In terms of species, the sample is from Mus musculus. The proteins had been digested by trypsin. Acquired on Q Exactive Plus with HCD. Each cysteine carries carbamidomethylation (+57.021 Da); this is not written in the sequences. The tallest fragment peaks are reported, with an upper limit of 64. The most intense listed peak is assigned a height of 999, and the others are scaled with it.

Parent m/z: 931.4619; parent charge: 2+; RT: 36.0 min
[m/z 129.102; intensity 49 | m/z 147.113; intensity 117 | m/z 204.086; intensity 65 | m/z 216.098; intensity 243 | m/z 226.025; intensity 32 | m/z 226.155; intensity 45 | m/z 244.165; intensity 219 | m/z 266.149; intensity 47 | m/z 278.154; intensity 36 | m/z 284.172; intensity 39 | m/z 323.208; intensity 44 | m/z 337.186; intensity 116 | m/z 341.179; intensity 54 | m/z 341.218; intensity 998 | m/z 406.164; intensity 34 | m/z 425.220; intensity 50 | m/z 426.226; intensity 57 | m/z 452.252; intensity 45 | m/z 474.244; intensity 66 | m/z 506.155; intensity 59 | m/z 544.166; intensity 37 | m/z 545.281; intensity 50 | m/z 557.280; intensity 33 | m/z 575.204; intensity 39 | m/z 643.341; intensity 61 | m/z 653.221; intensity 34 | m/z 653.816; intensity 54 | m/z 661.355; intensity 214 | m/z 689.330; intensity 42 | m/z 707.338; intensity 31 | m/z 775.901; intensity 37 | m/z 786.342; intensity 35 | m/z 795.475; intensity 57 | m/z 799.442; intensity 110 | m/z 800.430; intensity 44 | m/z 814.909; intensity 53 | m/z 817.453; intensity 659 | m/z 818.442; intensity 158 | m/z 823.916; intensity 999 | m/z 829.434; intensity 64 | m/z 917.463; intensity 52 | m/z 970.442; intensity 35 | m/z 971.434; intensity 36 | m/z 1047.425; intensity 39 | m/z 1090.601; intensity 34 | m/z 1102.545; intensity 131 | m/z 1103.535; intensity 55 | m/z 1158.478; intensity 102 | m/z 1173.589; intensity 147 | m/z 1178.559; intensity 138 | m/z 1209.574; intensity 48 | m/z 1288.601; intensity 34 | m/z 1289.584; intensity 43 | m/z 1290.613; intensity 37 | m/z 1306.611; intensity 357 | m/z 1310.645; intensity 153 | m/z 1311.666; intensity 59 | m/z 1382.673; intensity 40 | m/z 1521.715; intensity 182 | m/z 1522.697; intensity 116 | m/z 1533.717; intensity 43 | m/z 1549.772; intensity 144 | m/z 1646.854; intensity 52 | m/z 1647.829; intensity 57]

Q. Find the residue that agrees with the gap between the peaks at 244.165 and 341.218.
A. Difference 97.053, in line with proline (P) (residue mass 97.053).

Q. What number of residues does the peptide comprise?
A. Its length is 18 residues.

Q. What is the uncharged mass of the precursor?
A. Taking the proton mass 1.00728 off the m/z and then multiplying by 2 gives 1860.909 Da.

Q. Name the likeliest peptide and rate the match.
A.
1. SQPPAAHAGQVYGEQPPK: 0.99

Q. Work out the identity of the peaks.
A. y1 = 147.113, y2 = 244.165, y3 = 341.218, y8 = 917.463, y10 = 1102.545, y11 = 1173.589, y12 = 1310.645, y15 = 1549.772, y16²⁺ = 823.916, b2 = 216.098, b7 = 689.330, b15 = 1521.715, y1-H2O = 129.102, y2-H2O = 226.155, y3-H2O = 323.208, y4-NH3 = 452.252, y16-H2O²⁺ = 814.909, internal PPA = 266.149, internal PPAA = 337.186, internal PPAAH = 474.244, internal PPAAHA = 545.281